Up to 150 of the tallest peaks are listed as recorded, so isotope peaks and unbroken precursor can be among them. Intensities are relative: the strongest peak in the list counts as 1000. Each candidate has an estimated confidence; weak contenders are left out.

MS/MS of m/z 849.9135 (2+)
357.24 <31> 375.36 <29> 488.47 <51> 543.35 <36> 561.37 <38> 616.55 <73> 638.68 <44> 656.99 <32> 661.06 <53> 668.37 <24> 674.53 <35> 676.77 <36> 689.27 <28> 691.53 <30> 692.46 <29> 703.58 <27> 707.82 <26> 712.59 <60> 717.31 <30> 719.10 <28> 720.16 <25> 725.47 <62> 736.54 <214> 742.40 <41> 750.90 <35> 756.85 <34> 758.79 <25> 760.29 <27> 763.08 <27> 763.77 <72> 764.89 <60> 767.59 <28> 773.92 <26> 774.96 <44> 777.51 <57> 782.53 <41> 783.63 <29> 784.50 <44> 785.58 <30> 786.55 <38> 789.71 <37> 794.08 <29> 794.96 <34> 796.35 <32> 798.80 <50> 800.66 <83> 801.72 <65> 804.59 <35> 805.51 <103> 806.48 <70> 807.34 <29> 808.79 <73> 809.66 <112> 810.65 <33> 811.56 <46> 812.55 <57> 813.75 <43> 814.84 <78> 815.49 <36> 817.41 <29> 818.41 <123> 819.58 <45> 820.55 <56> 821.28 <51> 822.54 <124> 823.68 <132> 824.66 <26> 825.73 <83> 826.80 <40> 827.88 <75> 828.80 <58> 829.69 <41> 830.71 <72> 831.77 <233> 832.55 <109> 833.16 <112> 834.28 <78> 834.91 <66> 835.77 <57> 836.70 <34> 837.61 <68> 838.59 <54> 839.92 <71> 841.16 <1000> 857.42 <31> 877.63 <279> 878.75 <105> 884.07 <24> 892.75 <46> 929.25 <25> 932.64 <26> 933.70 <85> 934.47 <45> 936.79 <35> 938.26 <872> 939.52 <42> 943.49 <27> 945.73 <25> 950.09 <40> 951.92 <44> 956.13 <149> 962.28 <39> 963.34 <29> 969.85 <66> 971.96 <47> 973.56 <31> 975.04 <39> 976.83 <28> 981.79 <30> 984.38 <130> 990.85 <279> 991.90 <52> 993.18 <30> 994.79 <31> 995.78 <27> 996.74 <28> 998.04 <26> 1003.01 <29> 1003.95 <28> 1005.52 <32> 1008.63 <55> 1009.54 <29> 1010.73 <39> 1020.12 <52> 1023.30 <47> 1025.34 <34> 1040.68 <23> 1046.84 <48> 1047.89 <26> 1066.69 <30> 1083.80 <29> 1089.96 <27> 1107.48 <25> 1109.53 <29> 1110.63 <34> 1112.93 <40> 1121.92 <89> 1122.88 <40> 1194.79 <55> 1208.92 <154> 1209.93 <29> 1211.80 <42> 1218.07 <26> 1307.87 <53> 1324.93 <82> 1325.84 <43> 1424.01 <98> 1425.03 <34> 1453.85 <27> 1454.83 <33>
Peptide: QFSQSMINM(ox)GAIEVK 98%
Modified residues: oxidation on M9; Chemical formula: C72H119N19O24S2; Precursor mass error: +0.5 ppm; Explained intensity: 29%; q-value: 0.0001; Order taken from the database: Q1-F2, S3-Q4, G10-A11, V14-K15
Fragment matches: 616.55 (y6), 763.77 (y7 +M(ox)), 877.63 (y8 +N), 990.85 (y9 +I), 1121.92 (y10 +M), 1208.92 (y11 +S), 1424.01 (y13 +SQ), 822.54 (b7), 936.79 (b8 +N), 1083.80 (b9 +M(ox)), 1211.80 (b11 +GA), 1324.93 (b12 +I), 1453.85 (b13 +E), 691.53 (b6-H2O), 1066.69 (b9-NH3), 1194.79 (b11-NH3), 1307.87 (b12-NH3), 841.16 (prec-H2O²⁺), 878.75 (y8+i), 991.90 (y9+i), 1209.93 (y11+i), 1325.84 (b12+i), 1425.03 (y13+i)

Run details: The analysed material came from Selaginella moellendorffii. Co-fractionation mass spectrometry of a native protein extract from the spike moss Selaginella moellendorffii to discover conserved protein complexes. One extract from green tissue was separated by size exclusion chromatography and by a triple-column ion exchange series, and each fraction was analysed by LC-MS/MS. Conditions of this sample: run type: fraction series; material: green tissue; extract: native protein extract, size exclusion chromatography; fraction: SEC fraction 26. Digestion: trypsin. The peptides were measured on Orbitrap Fusion Lumos. Expect fragment mass errors of up to 0.5 m/z.